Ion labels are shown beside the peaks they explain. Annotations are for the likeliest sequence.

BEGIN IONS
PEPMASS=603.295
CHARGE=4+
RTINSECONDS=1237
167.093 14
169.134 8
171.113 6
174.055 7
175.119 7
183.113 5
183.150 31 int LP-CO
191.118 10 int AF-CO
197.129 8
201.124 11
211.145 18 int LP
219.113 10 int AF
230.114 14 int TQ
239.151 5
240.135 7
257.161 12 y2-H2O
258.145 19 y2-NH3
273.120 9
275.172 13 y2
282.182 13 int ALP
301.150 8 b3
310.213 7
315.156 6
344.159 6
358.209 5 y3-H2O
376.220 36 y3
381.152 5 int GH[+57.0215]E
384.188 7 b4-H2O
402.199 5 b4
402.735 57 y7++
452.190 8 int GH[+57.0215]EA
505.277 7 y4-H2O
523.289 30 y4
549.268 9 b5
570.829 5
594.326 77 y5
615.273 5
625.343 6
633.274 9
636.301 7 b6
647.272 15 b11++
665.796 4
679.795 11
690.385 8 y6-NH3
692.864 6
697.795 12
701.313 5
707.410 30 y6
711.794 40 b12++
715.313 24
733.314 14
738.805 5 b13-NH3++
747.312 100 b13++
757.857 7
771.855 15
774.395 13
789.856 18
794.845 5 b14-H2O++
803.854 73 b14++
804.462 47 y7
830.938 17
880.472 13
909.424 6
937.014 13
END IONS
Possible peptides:
  KGDTFSC[+57.0215]M[+15.9949]VGH[+57.0215]EALPLAFTQK: medium

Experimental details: In terms of species, the sample is from Homo sapiens. The sample: material: skin; fraction: lower gel band. The digesting enzyme was trypsin. Instrument: Orbitrap Eclipse, HCD.